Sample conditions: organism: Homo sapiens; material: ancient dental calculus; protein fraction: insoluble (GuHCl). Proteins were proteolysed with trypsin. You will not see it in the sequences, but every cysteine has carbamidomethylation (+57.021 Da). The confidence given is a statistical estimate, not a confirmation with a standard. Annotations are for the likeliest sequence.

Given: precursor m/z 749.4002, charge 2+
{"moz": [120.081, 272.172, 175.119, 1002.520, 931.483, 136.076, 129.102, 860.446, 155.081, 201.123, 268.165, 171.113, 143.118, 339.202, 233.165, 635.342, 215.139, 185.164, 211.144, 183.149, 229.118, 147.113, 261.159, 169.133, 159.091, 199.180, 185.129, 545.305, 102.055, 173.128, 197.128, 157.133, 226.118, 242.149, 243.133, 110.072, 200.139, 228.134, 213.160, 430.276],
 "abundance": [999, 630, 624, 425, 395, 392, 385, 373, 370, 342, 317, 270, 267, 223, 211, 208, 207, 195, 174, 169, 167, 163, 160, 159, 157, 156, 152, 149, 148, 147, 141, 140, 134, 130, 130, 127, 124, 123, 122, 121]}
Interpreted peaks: y(1) +R 175.119, y(4) +LAA 430.276, y(5) +D 545.305, y(8) +SIN[Deamidated] 860.446, y(9) +A 931.483, y(10) +A 1002.520, y(13)^2 +PGL 635.342, b(2) +DI 229.118, a(2) 201.123, int. GLA 242.149, int. IPG 268.165, int. PGLA 339.202
ID: DIPGLAASIN[Deamidated]DLAAR
Confidence in the match: 95%
Modifications: deamidation on N10
Precursor mass error: +1.6 ppm
Matched intensity: 35%
Bond coverage: 7 of 14
Neutral mass: 1496.786 Da
Order taken from the database: D1-I2, P3-L5, S8-N10, L12-A14